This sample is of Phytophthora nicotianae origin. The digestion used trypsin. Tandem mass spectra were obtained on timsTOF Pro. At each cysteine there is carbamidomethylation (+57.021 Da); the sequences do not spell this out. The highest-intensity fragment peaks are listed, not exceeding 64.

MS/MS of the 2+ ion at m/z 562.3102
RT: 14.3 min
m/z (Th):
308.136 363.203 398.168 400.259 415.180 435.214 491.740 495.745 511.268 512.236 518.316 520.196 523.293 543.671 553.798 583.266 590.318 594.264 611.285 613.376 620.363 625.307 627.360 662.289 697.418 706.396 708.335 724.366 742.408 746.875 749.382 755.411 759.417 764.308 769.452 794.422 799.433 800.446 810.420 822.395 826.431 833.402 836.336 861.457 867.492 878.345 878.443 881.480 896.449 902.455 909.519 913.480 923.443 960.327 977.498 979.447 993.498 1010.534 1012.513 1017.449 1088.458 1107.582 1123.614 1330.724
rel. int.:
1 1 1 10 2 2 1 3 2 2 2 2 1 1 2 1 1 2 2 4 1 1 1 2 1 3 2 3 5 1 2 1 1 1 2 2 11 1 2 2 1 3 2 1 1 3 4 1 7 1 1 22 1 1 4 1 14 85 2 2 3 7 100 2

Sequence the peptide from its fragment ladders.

The precursor has m/z 562.3102 and charge 2+, which gives a neutral mass of 1122.606 Da.

y ladder, read from the C-terminal end, beginning with water plus a proton (19.018):
y 400.259: +381.241 = a gap of unknown composition
y 613.376: +213.117 = a mass that would fit G + R, or N + V
y 742.408: +129.032 = E
y 799.433: +57.025 = G
y 913.480: +114.047 = N
y 1010.534: +97.054 = P
From the end of the y ladder to the whole peptide (MH+): 113.08 = L/I

The b series is read from the N-terminus and starts from a proton (1.007):
b 625.307: +624.300 = a gap of unknown composition
b 724.366: +99.059 = V
b 878.443: +154.077 = a mass that would fit G + P
b 977.498: +99.055 = V
MH+ less water exceeds the last b ion by 128.10, corresponding to K

The complement of y 613.376 lies 114.06 from b 625.307: N

What the steps support is LPNGENV<gap 154.077>VK; they leave the rest open. L is written for L/I.

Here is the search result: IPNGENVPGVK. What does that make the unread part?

The gap of 154.077 is PG, calculated 154.074.
The whole peptide comes to 1122.603 Da, against 1122.606 measured.

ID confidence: 99%
Explained peaks: {"1123.614": "precursor", "1010.534": "y10", "913.480": "y9", "993.498": "y10-NH3", "799.433": "y8", "400.259": "y4", "896.449": "y9-NH3", "742.408": "y7", "878.443": "b9", "613.376": "y6", "977.498": "b10", "724.366": "b7", "611.285": "internal PNGENV", "553.798": "precursor-NH3²⁺", "398.168": "internal PNGE", "363.203": "y7-NH3²⁺", "625.307": "b6"}